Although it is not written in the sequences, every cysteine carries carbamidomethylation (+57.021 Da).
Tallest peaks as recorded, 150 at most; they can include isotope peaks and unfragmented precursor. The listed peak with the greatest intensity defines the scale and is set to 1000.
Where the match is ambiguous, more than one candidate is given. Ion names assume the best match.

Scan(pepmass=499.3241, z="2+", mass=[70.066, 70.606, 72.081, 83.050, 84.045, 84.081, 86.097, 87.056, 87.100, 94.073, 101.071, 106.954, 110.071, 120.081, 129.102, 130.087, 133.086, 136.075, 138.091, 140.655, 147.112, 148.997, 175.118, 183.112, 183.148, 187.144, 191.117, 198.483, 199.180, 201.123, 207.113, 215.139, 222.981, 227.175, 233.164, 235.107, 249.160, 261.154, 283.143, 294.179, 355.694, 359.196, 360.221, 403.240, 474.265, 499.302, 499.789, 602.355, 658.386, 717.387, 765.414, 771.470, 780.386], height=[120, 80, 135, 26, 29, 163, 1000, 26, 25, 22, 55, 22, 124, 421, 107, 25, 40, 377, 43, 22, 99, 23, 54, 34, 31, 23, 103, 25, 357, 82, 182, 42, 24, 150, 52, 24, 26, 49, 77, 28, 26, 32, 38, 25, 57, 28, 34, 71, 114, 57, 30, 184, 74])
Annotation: 147.112 [y1 +K], 261.154 [y2 +N], 360.221 [y3 +V], 474.265 [y4 +N], 294.179 [y5^2+ +L], 658.386 [y6 +A], 771.470 [y7 +I], 227.175 [b2 +LL], 129.102 [y1-H2O], 130.087 [y1-NH3], 199.180 [a2], 72.081 [immonium V], 84.081 [immonium K-NH3], 86.097 [immonium L/I], 87.056 [immonium N], 87.100 [immonium L/I M+1]
Suggested sequence: LLIALNVNK (99%)
PTMs: none | Molecular formula: C46H84N12O12 | Mass error: +0.5 ppm | Explained intensity: 50% | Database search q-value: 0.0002 | Observed mass: 996.634 Da

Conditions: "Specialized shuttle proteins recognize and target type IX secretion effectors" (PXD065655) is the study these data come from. Species of origin: Flavobacterium johnsoniae. The sample: strain: CJ1827 (streptomycin-resistant derivative of ATCC 17061); material: cell lysate; medium: Casitone Yeast Extract (CYE); extract: anti-GFP co-immunoprecipitation after DSSO cross-linking. The sample was digested using trypsin. For these measurements the instrument was Q Exactive Plus. Fragment m/z values are singly charged equivalents where a charge could be assigned, and as recorded otherwise.